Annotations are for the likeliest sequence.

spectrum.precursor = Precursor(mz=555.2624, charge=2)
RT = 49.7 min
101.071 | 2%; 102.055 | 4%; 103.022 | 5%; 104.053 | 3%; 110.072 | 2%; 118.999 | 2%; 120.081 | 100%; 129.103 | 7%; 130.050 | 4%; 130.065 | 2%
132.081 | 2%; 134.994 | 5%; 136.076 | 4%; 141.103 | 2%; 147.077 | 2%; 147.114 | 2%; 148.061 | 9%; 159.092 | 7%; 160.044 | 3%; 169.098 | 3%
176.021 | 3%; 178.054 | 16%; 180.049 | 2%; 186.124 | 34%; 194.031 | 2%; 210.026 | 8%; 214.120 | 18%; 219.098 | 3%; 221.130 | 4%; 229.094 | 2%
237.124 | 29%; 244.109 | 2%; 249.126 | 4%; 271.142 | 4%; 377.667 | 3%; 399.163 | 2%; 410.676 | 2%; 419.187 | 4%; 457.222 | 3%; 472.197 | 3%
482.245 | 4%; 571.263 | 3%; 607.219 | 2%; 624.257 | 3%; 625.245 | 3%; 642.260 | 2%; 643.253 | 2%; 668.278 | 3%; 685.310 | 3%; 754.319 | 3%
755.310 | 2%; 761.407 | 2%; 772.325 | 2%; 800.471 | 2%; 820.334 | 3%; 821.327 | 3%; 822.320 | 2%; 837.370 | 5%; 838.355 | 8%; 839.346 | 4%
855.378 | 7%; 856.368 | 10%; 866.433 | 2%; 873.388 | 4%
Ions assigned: {"237.12": "y2", "214.12": "b2", "271.14": "b3", "457.22": "b4", "571.26": "b5", "685.31": "b6", "873.39": "b8", "668.28": "b6-NH3", "755.31": "b7-NH3", "855.38": "b8-H2O", "856.37": "b8-NH3", "186.12": "a2", "221.13": "int TF-CO", "229.09": "int NN", "244.11": "int GW", "249.13": "int TF", "472.20": "int GWNN", "120.08": "imm. F", "159.09": "imm. W"}
Candidate: NVGWNNSTFA
Est. probability: 99%
Modified residues: none
Calculated monoisotopic mass: 1108.4938 Da
Mass error: +14.8 ppm
Explained intensity: 60%
Backbone bonds with an ion: 6 of 9
From protein: Macrophage migration inhibitory factor (MIF, P14174)
Protein positions: 106-115
Neutral mass: 1108.510 Da

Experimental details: Source species: Homo sapiens. Sample details: genotype: PCSK1 knockout. Digested with trypsin. Spectrometer: Orbitrap Exploris 480.